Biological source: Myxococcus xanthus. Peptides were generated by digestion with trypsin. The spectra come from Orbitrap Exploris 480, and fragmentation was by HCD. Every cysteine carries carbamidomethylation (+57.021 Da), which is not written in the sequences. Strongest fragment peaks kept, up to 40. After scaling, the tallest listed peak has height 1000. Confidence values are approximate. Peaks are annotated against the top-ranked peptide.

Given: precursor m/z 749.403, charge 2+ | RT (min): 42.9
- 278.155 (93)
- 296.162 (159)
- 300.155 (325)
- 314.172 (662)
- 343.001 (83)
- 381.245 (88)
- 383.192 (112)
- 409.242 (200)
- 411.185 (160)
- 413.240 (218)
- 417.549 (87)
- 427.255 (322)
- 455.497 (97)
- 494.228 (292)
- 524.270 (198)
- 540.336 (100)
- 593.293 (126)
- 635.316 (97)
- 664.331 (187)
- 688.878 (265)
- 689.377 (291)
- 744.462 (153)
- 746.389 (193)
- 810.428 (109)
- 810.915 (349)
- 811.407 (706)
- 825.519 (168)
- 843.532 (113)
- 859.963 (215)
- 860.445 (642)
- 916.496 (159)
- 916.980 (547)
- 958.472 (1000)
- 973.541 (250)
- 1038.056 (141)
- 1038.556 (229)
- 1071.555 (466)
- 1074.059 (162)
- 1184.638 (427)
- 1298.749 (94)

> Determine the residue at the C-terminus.
Lysine [K].

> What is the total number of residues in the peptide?
The peptide has 13 residues.

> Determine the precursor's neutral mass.
Neutral mass = 2 × (m/z − 1.00728) = 1496.791 Da.

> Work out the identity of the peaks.
y2 (278.155), b3-18 (296.162), b3 (314.172), b4-18 (409.242), b4 (427.255), y4 (494.228), b5 (540.336), y5 (593.293), y6 (664.331), y7 (811.407), y8 (958.472), y9 (1071.555), y10 (1184.638)

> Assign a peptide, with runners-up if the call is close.
EAILLFFAVSEMK
Estimated probability: 0.99

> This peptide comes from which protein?
2,3,4,5-tetrahydropyridine-2,6-dicarboxylate N-succinyltransferase (BHS09_34000, A0AAE6KVJ8), residues 60 to 72 (other genes whose proteins hold it: 1).

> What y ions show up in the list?
y2, y4, y5, y6, y7, y8, y9 and y10.

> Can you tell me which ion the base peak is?
Identity of m/z 958.472: y8 - the last 8 residues (FFAVSEMK), charge 1+.

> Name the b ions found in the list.
b3, b4 and b5.